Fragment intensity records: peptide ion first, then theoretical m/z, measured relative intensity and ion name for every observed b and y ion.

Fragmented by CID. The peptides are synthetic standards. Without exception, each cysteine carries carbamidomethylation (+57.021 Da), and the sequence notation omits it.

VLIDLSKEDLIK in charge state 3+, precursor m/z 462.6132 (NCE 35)
213.160 / 7.0 <b(2)>
473.284 / 3.0 <y(8)^2>
530.798 / 5.0 <y(9)^2>
587.340 / 100.0 <y(10)^2>
643.882 / 26.0 <y(11)^2>

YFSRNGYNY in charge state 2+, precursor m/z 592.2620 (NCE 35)
182.081 / 8.0 <y(1)>
277.640 / 7.0 <b(4)^2>
296.124 / 26.0 <y(2)>
311.139 / 26.0 <b(2)>
363.172 / 1.0 <b(6)^2>
398.171 / 5.0 <b(3)>
437.196 / 2.0 <y(7)^2>
444.704 / 4.0 <b(7)^2>
459.187 / 4.0 <y(3)>
501.725 / 65.0 <b(8)^2>
510.730 / 16.0 <y(8)^2>
516.209 / 4.0 <y(4)>
554.272 / 15.0 <b(4)>
630.252 / 6.0 <y(5)>
668.315 / 10.0 <b(5)>
725.337 / 12.0 <b(6)>
786.353 / 7.0 <y(6)>
873.385 / 100.0 <y(7)>
888.400 / 66.0 <b(7)>
1002.443 / 26.0 <b(8)>
1020.453 / 7.0 <y(8)>

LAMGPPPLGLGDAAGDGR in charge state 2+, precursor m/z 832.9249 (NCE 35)
404.189 / 2.0 <y(4)>
416.201 / 2.0 <y(9)^2>
470.243 / 1.0 <b(5)>
475.226 / 1.0 <y(5)>
546.263 / 7.0 <y(6)>
549.781 / 2.0 <y(12)^2>
567.296 / 1.0 <b(6)>
598.307 / 5.0 <y(13)^2>
646.833 / 100.0 <y(14)^2>
661.290 / 2.0 <y(7)>
664.349 / 1.0 <b(7)>
675.344 / 23.0 <y(15)^2>
718.311 / 11.0 <y(8)>
740.864 / 28.0 <y(16)^2>
776.383 / 3.0 <y(17)^2>
777.433 / 5.0 <b(8)>
888.417 / 8.0 <y(10)>
947.538 / 7.0 <b(10)>
1004.560 / 2.0 <b(11)>
1098.554 / 7.0 <y(12)>
1119.587 / 4.0 <b(12)>
1190.624 / 2.0 <b(13)>
1195.607 / 10.0 <y(13)>
1261.661 / 2.0 <b(14)>
1292.659 / 9.0 <y(14)>
1349.681 / 4.0 <y(15)>
1433.709 / 3.0 <b(16)>

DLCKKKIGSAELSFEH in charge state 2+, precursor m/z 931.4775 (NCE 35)
389.149 / 9.8 <b(3)>
432.188 / 6.6 <y(3)>
517.244 / 3.3 <b(4)>
519.220 / 13.1 <y(4)>
545.264 / 1.6 <y(10)^2>
609.312 / 3.3 <y(11)^2>
615.829 / 1.6 <b(11)^2>
632.304 / 14.8 <y(5)>
645.339 / 14.8 <b(5)>
672.371 / 4.9 <b(12)^2>
673.359 / 3.3 <y(12)^2>
715.887 / 4.9 <b(13)^2>
737.407 / 13.1 <y(13)^2>
761.346 / 6.6 <y(6)>
773.434 / 11.5 <b(6)>
789.421 / 11.5 <b(14)^2>
817.422 / 13.1 <y(14)^2>
832.384 / 9.8 <y(7)>
853.943 / 100.0 <b(15)^2>
873.964 / 68.8 <y(15)^2>
886.518 / 41.0 <b(7)>
919.416 / 11.5 <y(8)>
943.539 / 4.9 <b(8)>
976.437 / 44.3 <y(9)>
1030.571 / 4.9 <b(9)>
1089.521 / 21.3 <y(10)>
1101.609 / 6.6 <b(10)>
1217.616 / 34.4 <y(11)>
1230.651 / 19.7 <b(11)>
1343.735 / 9.8 <b(12)>
1345.711 / 18.0 <y(12)>
1430.767 / 4.9 <b(13)>
1473.806 / 3.3 <y(13)>
1577.836 / 11.5 <b(14)>
1706.878 / 18.0 <b(15)>

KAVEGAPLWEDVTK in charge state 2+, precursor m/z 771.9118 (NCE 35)
248.160 / 5.0 <y(2)>
299.208 / 4.0 <b(3)>
347.229 / 7.0 <y(3)>
428.250 / 18.0 <b(4)>
445.735 / 3.0 <y(7)^2>
462.256 / 12.0 <y(4)>
476.766 / 2.0 <b(9)^2>
485.272 / 4.0 <b(5)>
494.261 / 5.0 <y(8)^2>
541.287 / 2.0 <b(10)^2>
556.309 / 32.0 <b(6)>
558.290 / 3.0 <y(10)^2>
591.298 / 11.0 <y(5)>
598.801 / 3.0 <b(11)^2>
622.812 / 2.0 <y(11)^2>
653.362 / 2.0 <b(7)>
672.346 / 4.0 <y(12)^2>
698.859 / 6.0 <b(13)^2>
707.864 / 39.0 <y(13)^2>
766.446 / 3.0 <b(8)>
777.378 / 3.0 <y(6)>
890.462 / 2.0 <y(7)>
952.525 / 8.0 <b(9)>
987.515 / 100.0 <y(8)>
1058.552 / 11.0 <y(9)>
1081.568 / 12.0 <b(10)>
1115.573 / 44.0 <y(10)>
1196.595 / 19.0 <b(11)>
1244.616 / 31.0 <y(11)>
1295.663 / 17.0 <b(12)>
1343.684 / 20.0 <y(12)>
1396.711 / 12.0 <b(13)>
1414.721 / 21.0 <y(13)>

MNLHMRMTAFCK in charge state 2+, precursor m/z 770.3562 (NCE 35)
246.091 / 8.0 <b(2)>
307.143 / 34.0 <y(2)>
359.175 / 12.0 <b(3)>
379.172 / 4.0 <y(6)^2>
392.191 / 1.0 <b(6)^2>
454.212 / 29.0 <y(3)>
457.223 / 2.0 <y(7)^2>
496.234 / 17.0 <b(4)>
508.235 / 7.0 <b(8)^2>
522.743 / 2.0 <y(8)^2>
525.249 / 23.0 <y(4)>
543.754 / 32.0 <b(9)^2>
591.272 / 49.0 <y(9)^2>
617.288 / 35.0 <b(10)^2>
626.297 / 38.0 <y(5)>
627.274 / 22.0 <b(5)>
647.815 / 45.0 <y(10)^2>
697.303 / 69.0 <b(11)^2>
704.836 / 24.0 <y(11)^2>
757.337 / 12.0 <y(6)>
783.375 / 11.0 <b(6)>
913.438 / 25.0 <y(7)>
914.416 / 25.0 <b(7)>
1015.463 / 26.0 <b(8)>
1044.479 / 37.0 <y(8)>
1086.500 / 61.0 <b(9)>
1181.538 / 29.0 <y(9)>
1233.569 / 100.0 <b(10)>
1294.622 / 5.0 <y(10)>
1393.600 / 13.0 <b(11)>

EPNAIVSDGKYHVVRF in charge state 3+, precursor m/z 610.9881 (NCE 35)
322.187 / 2.3 <y(2)>
329.195 / 3.4 <y(5)^2>
410.727 / 3.4 <y(6)^2>
421.256 / 8.0 <y(3)>
474.774 / 1.1 <y(7)^2>
503.285 / 48.3 <y(8)^2>
520.324 / 9.2 <y(4)>
560.799 / 10.3 <y(9)^2>
604.315 / 2.3 <y(10)^2>
653.849 / 100.0 <y(11)^2>
657.383 / 5.7 <y(5)>
710.391 / 40.2 <y(12)^2>
711.367 / 51.7 <b(7)>
745.909 / 9.2 <y(13)^2>
802.931 / 10.3 <y(14)^2>
820.446 / 6.9 <y(6)>
826.394 / 1.1 <b(8)>
833.439 / 4.6 <b(15)^2>

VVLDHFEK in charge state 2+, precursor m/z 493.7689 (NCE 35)
199.144 / 34.0 <b(2)>
276.155 / 2.0 <y(2)>
312.228 / 2.0 <b(3)>
356.195 / 4.0 <b(6)^2>
394.701 / 36.0 <y(6)^2>
423.224 / 4.0 <y(3)>
427.255 / 5.0 <b(4)>
444.235 / 23.0 <y(7)^2>
560.283 / 9.0 <y(4)>
564.314 / 3.0 <b(5)>
675.310 / 19.0 <y(5)>
711.382 / 3.0 <b(6)>
788.394 / 100.0 <y(6)>
840.425 / 8.0 <b(7)>
887.462 / 4.0 <y(7)>

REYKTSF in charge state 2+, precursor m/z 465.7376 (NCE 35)
166.086 / 28.0 <y(1)>
253.118 / 50.0 <y(2)>
286.151 / 9.0 <b(2)>
289.158 / 1.0 <b(4)^2>
339.682 / 10.0 <b(5)^2>
354.166 / 11.0 <y(3)>
383.198 / 63.0 <b(6)^2>
387.687 / 10.0 <y(6)^2>
449.214 / 26.0 <b(3)>
482.261 / 3.0 <y(4)>
577.309 / 100.0 <b(4)>
645.324 / 6.0 <y(5)>
678.357 / 31.0 <b(5)>
765.389 / 8.0 <b(6)>
774.367 / 4.0 <y(6)>

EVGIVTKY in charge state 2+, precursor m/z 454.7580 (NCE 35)
182.081 / 11.0 <y(1)>
229.118 / 3.0 <b(2)>
310.176 / 6.0 <y(2)>
340.703 / 2.0 <y(6)^2>
364.221 / 5.0 <b(7)^2>
399.224 / 5.0 <b(4)>
411.224 / 31.0 <y(3)>
498.292 / 2.0 <b(5)>
510.292 / 100.0 <y(4)>
599.340 / 1.0 <b(6)>
680.398 / 14.0 <y(6)>
727.435 / 9.0 <b(7)>

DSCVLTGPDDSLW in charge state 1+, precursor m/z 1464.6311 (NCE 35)
575.249 / 2.4 <b(5)>
676.297 / 6.1 <b(6)>
732.320 / 34.2 <y(6)>
733.319 / 4.9 <b(7)>
789.341 / 80.5 <y(7)>
890.389 / 65.9 <y(8)>
945.398 / 4.9 <b(9)>
1003.473 / 47.6 <y(9)>
1060.425 / 9.8 <b(10)>
1102.542 / 8.5 <y(10)>
1147.457 / 25.6 <b(11)>
1260.541 / 100.0 <b(12)>
1262.572 / 11.0 <y(11)>
1349.604 / 2.4 <y(12)>

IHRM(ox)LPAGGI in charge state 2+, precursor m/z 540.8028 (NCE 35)
189.123 / 2.0 <y(2)>
246.145 / 4.0 <y(3)>
251.150 / 22.0 <b(2)>
317.182 / 3.0 <y(4)>
334.189 / 7.0 <b(5)^2>
382.715 / 10.0 <b(6)^2>
407.251 / 7.0 <b(3)>
414.235 / 91.0 <y(5)>
418.234 / 53.0 <b(7)^2>
446.745 / 39.0 <b(8)^2>
475.255 / 85.0 <b(9)^2>
484.261 / 100.0 <y(9)^2>
527.319 / 6.0 <y(6)>
554.287 / 6.0 <b(4)>
667.371 / 88.0 <b(5)>
674.354 / 2.0 <y(7)>
764.424 / 3.0 <b(6)>
830.455 / 45.0 <y(8)>
835.461 / 7.0 <b(7)>
892.482 / 3.0 <b(8)>
949.504 / 5.0 <b(9)>
967.514 / 2.0 <y(9)>